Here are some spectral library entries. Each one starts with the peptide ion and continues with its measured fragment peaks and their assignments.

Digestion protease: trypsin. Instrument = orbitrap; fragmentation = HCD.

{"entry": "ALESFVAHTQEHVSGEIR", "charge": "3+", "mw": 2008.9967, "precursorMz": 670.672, "ms2": [[120.0806, 36.4, "Imm-F"], [129.1016, 88.4], [130.0861, 25.0], [131.6205, 20.4], [136.0761, 46.4], [147.1127, 55.2], [155.0818, 18.1], [157.1332, 100.0, "a2"], [169.0966, 34.2], [169.1351, 25.6], [173.1287, 42.6], [175.1203, 26.6, "y1"], [185.1280, 41.0, "b2"], [185.1633, 19.4], [197.7946, 21.0], [213.1660, 23.8], [214.1202, 23.3], [215.1381, 20.0], [226.4461, 36.3], [226.4735, 37.0], [235.1164, 19.4], [268.1651, 22.6], [288.2019, 19.7, "y2"], [296.6401, 20.1], [338.1866, 19.6], [362.0272, 19.6], [415.0371, 32.3], [441.1548, 45.3], [482.2159, 18.4], [488.8308, 17.4], [561.2994, 39.6, "y5"], [591.6135, 19.6], [603.2902, 28.1], [603.6276, 50.3], [609.2953, 37.3, "y16+++"], [609.6411, 20.4], [620.8101, 22.4], [621.7858, 18.4], [623.3163, 17.0], [641.3155, 17.6], [646.8233, 23.8, "y11++"], [647.3282, 27.5, "b6"], [654.3828, 36.7], [660.3723, 21.8, "y6"], [682.3356, 27.1, "y12++"], [682.8333, 38.8, "y12++ iso1"], [711.3363, 19.4], [731.8739, 37.6, "y13++"], [732.3582, 25.7], [801.4536, 23.0], [805.4167, 38.2, "y14++"], [836.4031, 40.7], [839.9073, 20.4, "y15-H2O++"], [848.9166, 63.0, "y15++"], [896.4255, 30.5], [904.4399, 37.5, "y16-H2O++"], [913.4462, 50.7, "y16++"], [926.4796, 23.4, "y8"], [1006.4934, 24.9], [1030.5524, 27.2], [1031.4465, 22.3], [1155.5800, 32.9, "y10"], [1359.6967, 21.7], [1969.1022, 19.7]]}
Confidence: 99%

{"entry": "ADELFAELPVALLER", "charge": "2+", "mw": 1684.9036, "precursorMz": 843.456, "ms2": [[120.0810, 16.7, "Imm-F"], [133.0611, 4.9], [136.0761, 4.8], [141.0658, 6.8], [159.0765, 5.7, "a2"], [169.1335, 11.3, "int PV-CO"], [173.1285, 4.3], [175.1194, 20.6, "y1"], [183.1496, 10.9, "int LP-CO"], [187.0712, 32.6, "b2"], [187.1082, 14.4], [195.5910, 3.6], [197.1285, 9.1, "int PV"], [211.1438, 8.2, "int LP"], [215.1029, 15.8], [215.1391, 6.1, "int EL-CO"], [226.4395, 6.9], [226.4704, 23.8], [227.1034, 4.0], [230.1121, 4.3], [233.1634, 5.8], [243.1355, 13.4, "int EL"], [245.0763, 7.5, "int DE"], [258.1104, 4.8], [266.1504, 8.8], [280.1651, 7.0], [284.1608, 6.1], [298.1765, 8.2], [316.1143, 48.7, "b3"], [328.1872, 14.3], [348.1545, 7.9, "int FAE"], [358.1613, 16.2, "int DEL"], [367.6547, 3.7], [393.2511, 5.8], [401.0163, 3.6], [401.2044, 5.6, "a4"], [417.2461, 7.9, "y3"], [418.1603, 5.6], [429.1941, 18.5, "b4"], [443.2263, 5.9], [463.1841, 4.6], [531.2509, 5.2], [534.2235, 5.7], [548.2720, 6.9, "a5"], [576.2650, 6.8, "b5"], [601.3707, 5.2, "y5"], [647.3126, 6.3], [748.3441, 6.0], [797.4877, 100.0, "y7"], [901.3932, 5.5], [902.4315, 6.0], [904.4333, 6.8], [910.5771, 41.0, "y8"], [919.4082, 7.3], [1039.6152, 42.1, "y9"], [1102.5461, 7.5], [1110.6532, 60.2, "y10"], [1257.7195, 57.5, "y11"], [1298.6211, 8.4], [1299.6545, 5.5], [1314.6420, 5.4], [1316.6613, 5.4], [1317.6223, 6.3], [1370.7943, 5.6, "y12"]]}
Confidence: 99%

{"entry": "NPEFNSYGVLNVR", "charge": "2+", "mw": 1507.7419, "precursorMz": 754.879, "ms2": [[120.0807, 17.5, "Imm-F"], [124.3176, 12.1], [129.1025, 61.2], [130.0864, 10.3], [133.0609, 18.8], [147.1129, 18.4], [151.1893, 10.6], [151.4326, 10.3], [159.1128, 29.5], [169.0977, 18.3], [169.1344, 12.9], [173.0554, 13.3], [175.1193, 29.8, "y1"], [184.1084, 16.0, "a2"], [185.0923, 10.3], [185.1653, 13.3], [195.0772, 21.6, "b2-NH3"], [199.1084, 13.7, "int PE-CO"], [212.1029, 79.9, "b2"], [226.1185, 11.3], [226.4565, 33.4], [227.1016, 16.6, "int PE"], [307.0964, 14.8], [323.1347, 13.5, "b3-H2O"], [324.1200, 36.3, "b3-NH3"], [341.1461, 54.0, "b3"], [388.2290, 9.9, "y3"], [418.6555, 10.6], [471.1904, 11.2, "b4-NH3"], [488.2128, 13.1, "b4"], [501.3125, 24.6, "y4"], [600.3857, 16.6, "y5"], [657.2730, 16.4], [657.3995, 73.4, "y6"], [697.8592, 24.1, "y12++"], [710.8315, 10.6], [746.3625, 13.6, "precursor-NH3++"], [749.3591, 19.6], [820.4632, 60.2, "y7"], [829.7690, 11.4], [907.4985, 60.3, "y8"], [1021.5471, 100.0, "y9"], [1168.6113, 79.8, "y10"], [1297.6432, 23.2, "y11"], [1298.6573, 28.5, "y11 iso1"]]}
Confidence: 99%

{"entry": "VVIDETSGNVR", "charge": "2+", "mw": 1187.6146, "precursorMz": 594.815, "ms2": [[129.1027, 10.3], [129.2372, 3.8], [136.0755, 9.2], [171.1494, 26.1, "a2"], [185.1650, 4.4], [199.1443, 16.1, "b2"], [209.0927, 7.0], [226.4491, 6.9], [226.4719, 5.1], [239.0959, 5.8], [262.1504, 5.7], [285.0114, 8.6], [286.0101, 5.2], [299.0622, 5.2], [355.0706, 26.6], [356.0706, 34.2], [357.0681, 23.6], [439.2223, 4.4], [445.2500, 4.8, "y4"], [489.7343, 6.2], [495.7353, 4.3], [499.7341, 6.7], [504.7422, 5.7], [508.7344, 7.1], [514.7357, 6.7], [523.7418, 8.3], [527.7465, 5.6], [530.7421, 4.4], [532.2830, 6.7, "y5"], [536.7529, 37.6], [545.7588, 100.0], [576.2686, 4.1], [633.3341, 13.1, "y6"], [762.3681, 10.8, "y7"], [807.3860, 6.0], [877.3983, 23.6, "y8"], [990.4836, 28.8, "y9"]]}
Confidence: 99%

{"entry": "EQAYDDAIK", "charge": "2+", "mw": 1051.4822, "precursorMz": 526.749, "ms2": [[120.0811, 7.5], [129.0658, 18.8], [129.1022, 46.4, "y1-H2O"], [130.0863, 52.0, "y1-NH3"], [133.0429, 49.3], [136.0759, 15.3, "Imm-Y"], [141.1025, 6.9], [147.1128, 100.0, "y1"], [173.1284, 9.0], [179.0492, 7.7], [181.0606, 13.8], [208.0722, 10.1], [209.0553, 15.0], [212.1045, 6.3], [226.0822, 39.4], [234.1252, 6.0], [240.0994, 20.1, "b2-H2O"], [240.1351, 10.8], [243.1087, 11.6], [244.0913, 10.8], [251.1501, 30.8], [258.1450, 48.0], [276.0656, 9.2], [276.1558, 50.0], [278.0783, 7.5], [295.1053, 7.0], [311.1360, 8.0, "b3-H2O"], [341.0937, 8.9], [347.0986, 30.2], [358.1208, 5.9], [365.1092, 7.4], [380.1935, 24.2], [386.1131, 25.8], [387.1109, 9.0], [393.1036, 21.4], [404.1263, 8.8], [405.1698, 6.5], [410.1316, 10.7], [413.2150, 13.4], [413.6742, 10.9], [423.2232, 45.5], [446.2651, 6.9, "y4"], [462.2281, 5.7, "y8++"], [478.2055, 5.9], [484.1190, 7.5], [491.7219, 7.6], [501.1386, 17.8], [516.2440, 9.2], [518.1702, 8.6], [533.2760, 8.8], [534.2552, 41.5], [551.2812, 20.0], [552.2933, 6.5], [561.2841, 18.1, "y5"], [631.2755, 6.9], [649.2963, 5.9], [666.3081, 40.2], [724.3518, 15.1, "y6"], [786.3124, 7.0], [795.3865, 26.5, "y7"], [809.3254, 5.9], [826.3405, 20.6], [885.3827, 6.7], [951.3542, 9.1]]}
Confidence: 99%